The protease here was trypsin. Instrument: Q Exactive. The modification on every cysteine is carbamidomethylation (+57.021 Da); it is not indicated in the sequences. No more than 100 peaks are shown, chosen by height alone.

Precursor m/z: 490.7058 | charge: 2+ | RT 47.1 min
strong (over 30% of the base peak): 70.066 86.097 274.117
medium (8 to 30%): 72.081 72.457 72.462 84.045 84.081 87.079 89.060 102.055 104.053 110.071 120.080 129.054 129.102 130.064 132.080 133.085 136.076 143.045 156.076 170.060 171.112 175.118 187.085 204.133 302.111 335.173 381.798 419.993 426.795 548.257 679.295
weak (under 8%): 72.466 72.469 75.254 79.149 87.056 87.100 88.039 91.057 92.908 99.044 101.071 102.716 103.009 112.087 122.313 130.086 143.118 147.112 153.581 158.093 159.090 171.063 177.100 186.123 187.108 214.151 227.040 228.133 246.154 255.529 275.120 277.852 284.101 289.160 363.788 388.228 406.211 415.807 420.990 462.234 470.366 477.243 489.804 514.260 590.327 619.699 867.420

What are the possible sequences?
DWMQMNR (prob. 0.95)

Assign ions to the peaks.
274.12 -> a(2); 175.12 -> y(1); 679.30 -> y(5); 104.05 -> imm. M; 548.26 -> y(4); 302.11 -> b(2); 84.05 -> imm. Q-NH3; 284.10 -> b(2)-H2O; 112.09 -> imm. R-NH3; 88.04 -> a(1); 275.12 -> a(2) M+1; 289.16 -> y(2); 158.09 -> y(1)-NH3; 101.07 -> imm. Q; 159.09 -> imm. W; 87.06 -> imm. N
Another precursor seems to contribute: LGGYLAAMGK (2+), giving 147.11 -> y(1); 171.11 -> b(2); 204.13 -> y(2); 228.13 -> b(3); 335.17 -> y(3); 406.21 -> y(4); 477.24 -> y(5); 590.33 -> y(6)